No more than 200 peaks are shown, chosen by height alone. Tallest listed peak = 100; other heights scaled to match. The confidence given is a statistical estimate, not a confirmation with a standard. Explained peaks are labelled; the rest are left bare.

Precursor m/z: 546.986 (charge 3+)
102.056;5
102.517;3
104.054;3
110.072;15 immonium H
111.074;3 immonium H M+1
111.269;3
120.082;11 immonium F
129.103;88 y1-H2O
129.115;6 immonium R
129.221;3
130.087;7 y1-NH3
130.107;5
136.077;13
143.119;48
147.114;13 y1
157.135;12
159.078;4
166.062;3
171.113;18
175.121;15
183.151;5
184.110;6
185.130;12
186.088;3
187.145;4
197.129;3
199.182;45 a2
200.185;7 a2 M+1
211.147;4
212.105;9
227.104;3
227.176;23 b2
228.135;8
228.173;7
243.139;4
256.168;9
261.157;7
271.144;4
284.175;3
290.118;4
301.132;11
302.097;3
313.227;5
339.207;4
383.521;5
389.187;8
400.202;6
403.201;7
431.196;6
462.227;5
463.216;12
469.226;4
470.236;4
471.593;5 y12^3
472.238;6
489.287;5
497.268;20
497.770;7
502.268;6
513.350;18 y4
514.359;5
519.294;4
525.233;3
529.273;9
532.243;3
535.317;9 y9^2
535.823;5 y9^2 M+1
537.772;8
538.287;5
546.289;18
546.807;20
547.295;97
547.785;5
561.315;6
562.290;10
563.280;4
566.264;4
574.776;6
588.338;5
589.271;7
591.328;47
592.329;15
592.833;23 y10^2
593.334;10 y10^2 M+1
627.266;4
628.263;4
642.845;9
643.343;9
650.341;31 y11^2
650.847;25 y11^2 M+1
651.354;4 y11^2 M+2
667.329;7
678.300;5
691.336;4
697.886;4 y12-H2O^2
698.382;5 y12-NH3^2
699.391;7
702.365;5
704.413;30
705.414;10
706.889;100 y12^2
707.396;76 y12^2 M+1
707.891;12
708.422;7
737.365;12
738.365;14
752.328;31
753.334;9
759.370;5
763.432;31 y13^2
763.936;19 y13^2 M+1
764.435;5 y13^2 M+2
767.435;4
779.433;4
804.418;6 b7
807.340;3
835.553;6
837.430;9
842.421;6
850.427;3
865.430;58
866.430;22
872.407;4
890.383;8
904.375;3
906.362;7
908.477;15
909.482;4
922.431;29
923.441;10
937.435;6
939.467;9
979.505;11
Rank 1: ILLDDSFKGHPLRK
Certainty: 99%
PTMs: none; Chemical formula: C75H123N21O20; Theoretical neutral mass: 1637.9253 Da; Intensity explained: 36%; Bond coverage: 8 of 13; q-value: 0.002; Source protein: NADH-quinone oxidoreductase subunit C (SAMN02745219_02981, A0A1M6KVJ9); Protein positions: 130-143; Precursor neutral mass: 1637.936 Da

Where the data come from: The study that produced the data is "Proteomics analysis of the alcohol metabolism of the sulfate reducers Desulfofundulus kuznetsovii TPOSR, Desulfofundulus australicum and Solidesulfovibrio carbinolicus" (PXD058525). Recorded for this sample: material: cells; genotype: wild type; treatment: electron donor: methanol; dose: 20 mM; medium: sulfate basal medium with cobalt and vitamin B12; time: mid-exponential phase. Digestion: trypsin. Fragmentation was carried out by HCD, with Orbitrap Exploris 480 as the instrument.